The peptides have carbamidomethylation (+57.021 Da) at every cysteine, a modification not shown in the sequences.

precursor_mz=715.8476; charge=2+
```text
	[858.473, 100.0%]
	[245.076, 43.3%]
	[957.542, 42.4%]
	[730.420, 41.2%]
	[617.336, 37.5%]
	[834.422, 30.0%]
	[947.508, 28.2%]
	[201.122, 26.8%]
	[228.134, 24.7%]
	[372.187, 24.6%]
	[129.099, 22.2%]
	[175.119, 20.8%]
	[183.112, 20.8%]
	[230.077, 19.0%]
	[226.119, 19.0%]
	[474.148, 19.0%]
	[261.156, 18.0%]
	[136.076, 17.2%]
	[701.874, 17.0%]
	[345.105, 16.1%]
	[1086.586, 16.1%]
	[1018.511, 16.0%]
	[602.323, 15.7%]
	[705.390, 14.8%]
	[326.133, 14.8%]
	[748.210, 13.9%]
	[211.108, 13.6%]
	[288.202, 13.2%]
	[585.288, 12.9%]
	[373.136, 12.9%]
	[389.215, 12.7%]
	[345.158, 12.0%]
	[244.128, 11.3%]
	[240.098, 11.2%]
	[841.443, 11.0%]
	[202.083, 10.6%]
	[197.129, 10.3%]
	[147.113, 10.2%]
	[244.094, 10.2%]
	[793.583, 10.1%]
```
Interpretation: NDDEVQISNLQR (high, 99%)
Elemental formula: C57H95N19O24
Monoisotopic mass: 1429.6797 Da
Precursor error: +0.6 ppm
Bond coverage: 7 of 11
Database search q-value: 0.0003
Neutral mass: 1429.681 Da
Residues whose order the peaks leave open: N1-D2, S8-Q11
Peak identities: 175.119 = y1, 617.336 = y5, 730.420 = y6, 858.473 = y7, 957.542 = y8, 1086.586 = y9, 230.077 = b2, 345.105 = b3, 474.148 = b4, 841.443 = y7-17, 202.083 = a2

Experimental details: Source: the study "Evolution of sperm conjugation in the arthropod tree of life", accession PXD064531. Digested with trypsin. Source instrument: Orbitrap Fusion Lumos.